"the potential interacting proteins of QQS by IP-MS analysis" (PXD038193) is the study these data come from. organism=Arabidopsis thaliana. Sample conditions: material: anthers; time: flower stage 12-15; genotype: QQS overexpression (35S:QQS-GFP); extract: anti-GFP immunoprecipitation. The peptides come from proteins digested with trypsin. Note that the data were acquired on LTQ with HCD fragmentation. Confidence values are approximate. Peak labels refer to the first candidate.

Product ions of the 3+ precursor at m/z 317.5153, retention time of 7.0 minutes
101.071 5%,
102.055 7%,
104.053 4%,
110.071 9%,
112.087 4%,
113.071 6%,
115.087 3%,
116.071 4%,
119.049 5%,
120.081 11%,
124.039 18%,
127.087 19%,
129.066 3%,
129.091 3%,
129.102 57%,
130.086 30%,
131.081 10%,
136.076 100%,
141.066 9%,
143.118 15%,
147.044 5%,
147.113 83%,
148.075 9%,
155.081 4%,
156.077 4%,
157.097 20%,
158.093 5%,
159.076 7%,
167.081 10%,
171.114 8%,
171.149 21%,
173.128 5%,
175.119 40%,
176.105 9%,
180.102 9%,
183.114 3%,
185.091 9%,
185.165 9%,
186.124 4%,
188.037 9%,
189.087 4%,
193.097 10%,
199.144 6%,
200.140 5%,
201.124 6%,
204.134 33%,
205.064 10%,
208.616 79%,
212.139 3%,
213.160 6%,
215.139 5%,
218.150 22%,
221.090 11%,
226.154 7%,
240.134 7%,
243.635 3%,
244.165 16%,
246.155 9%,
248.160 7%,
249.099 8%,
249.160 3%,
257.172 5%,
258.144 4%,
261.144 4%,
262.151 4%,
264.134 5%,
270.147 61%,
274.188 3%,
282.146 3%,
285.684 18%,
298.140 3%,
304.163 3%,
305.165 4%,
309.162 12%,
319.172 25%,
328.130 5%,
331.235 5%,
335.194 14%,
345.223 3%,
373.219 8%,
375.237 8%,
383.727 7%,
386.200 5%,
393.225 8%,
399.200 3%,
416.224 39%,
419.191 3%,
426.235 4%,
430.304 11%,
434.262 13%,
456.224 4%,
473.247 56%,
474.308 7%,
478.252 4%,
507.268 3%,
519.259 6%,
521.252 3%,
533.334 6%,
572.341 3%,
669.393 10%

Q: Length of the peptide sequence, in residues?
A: Residues: 9.

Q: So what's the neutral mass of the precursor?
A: It comes to 949.524 Da, via (m/z − 1.00728) × 3.

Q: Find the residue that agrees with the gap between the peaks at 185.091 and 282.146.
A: Here the gap is 97.055, a match for proline (P) with its residue mass of 97.053.

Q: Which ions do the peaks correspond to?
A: 147.11 -> y1, 244.17 -> y2, 572.34 -> y5, 669.39 -> y6, 383.73 -> y7(2+), 185.09 -> b2, 282.15 -> b3, 129.10 -> y1-H2O, 130.09 -> y1-NH3, 226.15 -> y2-H2O, 167.08 -> b2-H2O, 264.13 -> b3-H2O, 157.10 -> a2, 102.06 -> immonium E

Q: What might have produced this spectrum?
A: PSPPAEKPK (confidence 98%)

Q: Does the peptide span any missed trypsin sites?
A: No missed sites.

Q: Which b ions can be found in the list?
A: b2 and b3.

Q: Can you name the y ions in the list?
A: y1, y2, y5, y6 and y7.